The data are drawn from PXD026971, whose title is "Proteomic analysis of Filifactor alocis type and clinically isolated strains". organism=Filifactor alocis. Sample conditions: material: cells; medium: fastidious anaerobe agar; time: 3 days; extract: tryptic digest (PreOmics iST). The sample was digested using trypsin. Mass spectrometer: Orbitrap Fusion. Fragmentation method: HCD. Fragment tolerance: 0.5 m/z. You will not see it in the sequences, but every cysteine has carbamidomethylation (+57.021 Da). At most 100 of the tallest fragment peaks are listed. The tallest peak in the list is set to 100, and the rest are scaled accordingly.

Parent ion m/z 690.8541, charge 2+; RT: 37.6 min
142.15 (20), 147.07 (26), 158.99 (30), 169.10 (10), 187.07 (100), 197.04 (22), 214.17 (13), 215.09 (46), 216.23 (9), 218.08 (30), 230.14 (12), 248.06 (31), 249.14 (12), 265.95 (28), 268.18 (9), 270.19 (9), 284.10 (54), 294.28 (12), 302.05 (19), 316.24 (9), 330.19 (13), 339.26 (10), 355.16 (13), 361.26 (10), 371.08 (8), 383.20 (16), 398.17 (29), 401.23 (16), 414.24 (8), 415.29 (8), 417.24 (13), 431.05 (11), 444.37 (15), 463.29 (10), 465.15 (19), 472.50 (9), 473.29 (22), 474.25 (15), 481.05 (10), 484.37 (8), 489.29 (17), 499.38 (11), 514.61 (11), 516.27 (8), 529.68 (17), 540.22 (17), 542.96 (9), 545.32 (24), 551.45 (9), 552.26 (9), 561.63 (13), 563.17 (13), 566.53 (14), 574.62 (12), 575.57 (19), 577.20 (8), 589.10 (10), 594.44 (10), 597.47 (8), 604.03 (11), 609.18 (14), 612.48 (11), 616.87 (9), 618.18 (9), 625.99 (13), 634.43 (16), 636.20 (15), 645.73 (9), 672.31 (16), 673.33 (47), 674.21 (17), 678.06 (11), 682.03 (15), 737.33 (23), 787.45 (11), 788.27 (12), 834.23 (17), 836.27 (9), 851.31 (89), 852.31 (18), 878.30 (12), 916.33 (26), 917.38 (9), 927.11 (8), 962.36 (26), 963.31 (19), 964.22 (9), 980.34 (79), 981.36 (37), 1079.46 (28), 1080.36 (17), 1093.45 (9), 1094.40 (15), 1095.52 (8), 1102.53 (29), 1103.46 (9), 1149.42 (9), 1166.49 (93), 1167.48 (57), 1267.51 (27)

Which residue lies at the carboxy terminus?
K, that is, lysine.

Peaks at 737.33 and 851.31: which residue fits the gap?
The peaks are 113.98 apart, matching asparagine (N) with residue mass 114.04.

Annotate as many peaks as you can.
147.07 y1, 187.07 a2, 197.04 b2-H2O, 215.09 b2, 248.06 y2, 284.10 b3-H2O, 302.05 b3, 361.26 y3, 383.20 b4-H2O, 401.23 b4, 489.29 y4, 540.22 y9²⁺, 634.43 y11²⁺, 636.20 y5, 682.03 p-H2O²⁺, 737.33 y6, 851.31 y7, 852.31 y7 iso1, 962.36 y8-H2O, 963.31 y8-H2O iso1, 980.34 y8, 981.36 y8 iso1, 1079.46 y9, 1080.36 y9 iso1, 1166.49 y10, 1167.48 y10 iso1, 1267.51 y11

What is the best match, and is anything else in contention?
ITSVENTM[+15.9949]QITK
Certainty: 99%

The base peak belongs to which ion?
m/z 187.07 is labelled a2, which refers to the first 2 residues (IT), charge 1+, minus CO.